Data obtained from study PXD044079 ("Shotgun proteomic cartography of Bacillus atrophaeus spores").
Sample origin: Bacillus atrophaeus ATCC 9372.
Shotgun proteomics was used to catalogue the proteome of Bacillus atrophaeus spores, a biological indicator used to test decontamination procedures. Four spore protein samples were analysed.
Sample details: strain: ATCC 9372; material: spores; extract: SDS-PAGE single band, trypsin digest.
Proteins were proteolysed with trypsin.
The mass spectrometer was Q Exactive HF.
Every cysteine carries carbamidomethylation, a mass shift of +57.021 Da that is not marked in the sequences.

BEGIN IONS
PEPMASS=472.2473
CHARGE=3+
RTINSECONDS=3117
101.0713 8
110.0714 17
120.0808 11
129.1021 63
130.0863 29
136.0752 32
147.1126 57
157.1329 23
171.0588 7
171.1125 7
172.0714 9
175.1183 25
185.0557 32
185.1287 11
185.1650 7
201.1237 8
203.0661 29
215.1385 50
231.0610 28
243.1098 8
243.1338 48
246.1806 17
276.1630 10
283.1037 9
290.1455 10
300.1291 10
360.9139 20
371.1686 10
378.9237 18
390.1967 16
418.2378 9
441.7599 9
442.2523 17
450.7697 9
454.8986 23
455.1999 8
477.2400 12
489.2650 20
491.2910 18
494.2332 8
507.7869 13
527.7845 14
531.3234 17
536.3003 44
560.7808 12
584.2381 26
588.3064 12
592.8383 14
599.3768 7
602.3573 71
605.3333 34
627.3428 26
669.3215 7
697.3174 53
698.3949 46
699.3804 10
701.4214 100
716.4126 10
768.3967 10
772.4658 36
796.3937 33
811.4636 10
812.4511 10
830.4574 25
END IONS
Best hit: DDLGNQAVALKDR - 0.99
Monoisotopic mass: 1413.7212 Da; Share of listed intensity explained: 34%; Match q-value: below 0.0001; Source protein: YtxH domain-containing protein (BATR1942_12695, A0ABM5M045); Position in protein: 39-51; Order not fixed by the main ion series: none
Peak assignments:
  101.0713 Q immonium
  175.1183 y(1)
  203.0661 a(2)
  231.0610 b(2)
  290.1455 y(2)
  300.1291 internal GNQ
  371.1686 internal GNQA
  418.2378 y(3)
  441.7599 y(8)-H2O++
  442.2523 y(8)-NH3++
  450.7697 y(8)++
  507.7869 y(9)++
  527.7845 y(10)-NH3++
  531.3234 y(4)
  536.3003 y(10)++
  592.8383 y(11)++
  602.3573 y(5)
  701.4214 y(6)
  772.4658 y(7)